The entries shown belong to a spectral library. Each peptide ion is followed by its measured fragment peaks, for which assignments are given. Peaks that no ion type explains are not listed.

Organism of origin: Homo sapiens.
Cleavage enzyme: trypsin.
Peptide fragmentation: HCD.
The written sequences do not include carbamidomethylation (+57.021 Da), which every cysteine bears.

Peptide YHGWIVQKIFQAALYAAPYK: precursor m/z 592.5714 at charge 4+
120.081 86 imm F
129.102 52 y1-18
130.087 40 y1-17
136.076 683 imm Y
147.113 55 y1
169.097 25 internal-AP
207.113 66 internal-YA-28
233.129 135 internal-PY-28
235.107 60 internal-YA
261.124 87 internal-PY
276.136 33 internal-FQ
301.129 329 b2
310.177 36 y2
358.151 61 b3
407.229 680 y3
478.266 410 y4
506.771 34 b8^2
549.304 851 y5
629.316 46 a5
657.313 296 b5
712.366 999 y6
756.385 155 b6
825.445 409 y7
Match confidence: 99%

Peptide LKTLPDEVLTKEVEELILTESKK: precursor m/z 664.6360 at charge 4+
102.056 73 imm E
129.103 999 y1-18
130.087 55 y1-17
147.114 93 y1
242.188 127 b2
275.210 42 y2
342.132 107 internal-PDE
343.236 63 b3
353.217 83 y6^2
362.242 103 y3
441.200 65 internal-PDEV
456.318 44 b4
473.276 37 y4-18
491.286 75 y4
554.287 44 internal-PDEVL
592.333 323 y5
687.409 51 y6-18
700.388 32 y12-18^2
705.417 481 y6
734.074 105 y19^3
797.445 52 b7
798.458 67 b14^2
800.493 29 y7-18
818.503 196 y7
854.468 45 b15-17^2
862.975 94 b15^2
880.513 51 y15^2
896.522 48 b8
897.527 55 b8 13C
919.517 74 b16^2
931.578 50 y8
994.558 34 y17^2
1100.605 82 y19^2
1101.107 123 y19^2 13C
1189.672 31 y10
Match confidence: 99%